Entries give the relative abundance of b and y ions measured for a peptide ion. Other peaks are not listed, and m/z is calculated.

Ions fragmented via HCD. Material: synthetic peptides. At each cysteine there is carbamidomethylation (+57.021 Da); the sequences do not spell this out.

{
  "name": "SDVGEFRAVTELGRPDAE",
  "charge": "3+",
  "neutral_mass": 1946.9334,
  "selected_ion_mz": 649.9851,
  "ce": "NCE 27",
  "ms2": {"148.060": [5.0, "y1"],"203.066": [19.0, "b2"],"219.098": [1.0, "y2"],"302.135": [8.0, "b3"],"359.156": [3.0, "b4"],"379.196": [2.0, "y7++"],"431.177": [4.0, "y4"],"431.706": [3.0, "b8++"],"481.241": [3.0, "b9++"],"488.199": [2.0, "b5"],"494.241": [3.0, "y9++"],"531.764": [2.0, "b10++"],"587.278": [4.0, "y5"],"596.286": [3.0, "b11++"],"644.300": [32.0, "y6"],"657.344": [3.0, "y12++"],"730.878": [20.0, "y13++"],"757.384": [16.0, "y7"],"759.389": [7.0, "b14++"],"795.400": [12.0, "y14++"],"823.910": [100.0, "y15++"],"862.405": [6.0, "b8"],"865.429": [4.0, "b16++"],"873.444": [39.0, "y16++"],"886.427": [7.0, "y8"],"900.947": [3.0, "b17++"],"930.958": [4.0, "y17++"],"961.474": [5.0, "b9"],"987.474": [13.0, "y9"],"1062.521": [2.0, "b10"],"1191.564": [5.0, "b11"]}
}

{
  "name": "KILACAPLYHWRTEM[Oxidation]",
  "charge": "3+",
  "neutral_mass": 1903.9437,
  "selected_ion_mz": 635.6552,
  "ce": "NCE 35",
  "ms2": {"166.053": [50.0, "y1"],"242.186": [43.7, "b2"],"329.191": [6.2, "b6++"],"355.270": [18.7, "b3"],"377.718": [6.2, "b7++"],"426.307": [12.5, "b4"],"438.195": [50.0, "y6++"],"519.727": [18.7, "y7++"],"552.245": [37.5, "y4"],"586.338": [6.2, "b5"],"624.795": [100.0, "y9++"],"657.375": [43.7, "b6"],"660.314": [31.2, "y10++"],"738.324": [75.0, "y5"],"740.329": [31.2, "y11++"],"775.848": [37.5, "y12++"],"832.390": [43.7, "y13++"],"867.512": [18.7, "b8"],"875.383": [62.5, "y6"],"888.932": [12.5, "y14++"],"1030.575": [6.2, "b9"],"1038.446": [31.2, "y7"],"1151.530": [6.2, "y8"],"1248.583": [18.7, "y9"]}
}

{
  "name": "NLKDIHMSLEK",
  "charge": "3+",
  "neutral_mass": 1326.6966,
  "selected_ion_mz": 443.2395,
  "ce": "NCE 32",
  "ms2": {"147.113": [70.0, "y1"],"228.134": [20.0, "b2"],"276.155": [32.0, "y2"],"304.160": [2.0, "y5++"],"356.229": [4.0, "b3"],"361.203": [35.0, "b6++"],"372.689": [79.0, "y6++"],"389.239": [17.0, "y3"],"426.723": [9.0, "b7++"],"429.231": [41.0, "y7++"],"470.239": [29.0, "b8++"],"471.256": [53.0, "b4"],"476.271": [60.0, "y4"],"486.745": [24.0, "y8++"],"526.781": [3.0, "b9++"],"550.792": [100.0, "y9++"],"584.340": [14.0, "b5"],"591.303": [7.0, "b10++"],"607.312": [98.0, "y5"],"721.399": [14.0, "b6"],"744.371": [34.0, "y6"],"857.455": [18.0, "y7"],"939.472": [2.0, "b8"],"972.482": [23.0, "y8"],"1100.577": [2.0, "y9"]}
}

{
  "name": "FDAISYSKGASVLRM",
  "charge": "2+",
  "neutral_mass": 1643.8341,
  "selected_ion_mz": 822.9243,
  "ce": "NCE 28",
  "ms2": {"263.103": [57.0, "b2"],"306.159": [6.0, "y2"],"334.140": [94.0, "b3"],"447.224": [14.0, "b4"],"474.768": [5.0, "y9++"],"518.312": [5.0, "y4"],"534.256": [9.0, "b5"],"556.300": [9.0, "y10++"],"599.816": [55.0, "y11++"],"605.344": [12.0, "y5"],"656.358": [31.0, "y12++"],"676.381": [10.0, "y6"],"691.877": [85.0, "y13++"],"697.319": [5.0, "b6"],"733.403": [74.0, "y7"],"748.399": [21.0, "b14++"],"749.390": [18.0, "y14++"],"784.351": [5.0, "b7"],"861.497": [31.0, "y8"],"912.446": [4.0, "b8"],"948.530": [55.0, "y9"],"969.468": [3.0, "b9"],"1040.505": [6.0, "b10"],"1111.593": [39.0, "y10"],"1198.625": [100.0, "y11"],"1311.709": [6.0, "y12"],"1339.689": [3.0, "b13"],"1382.746": [6.0, "y13"]}
}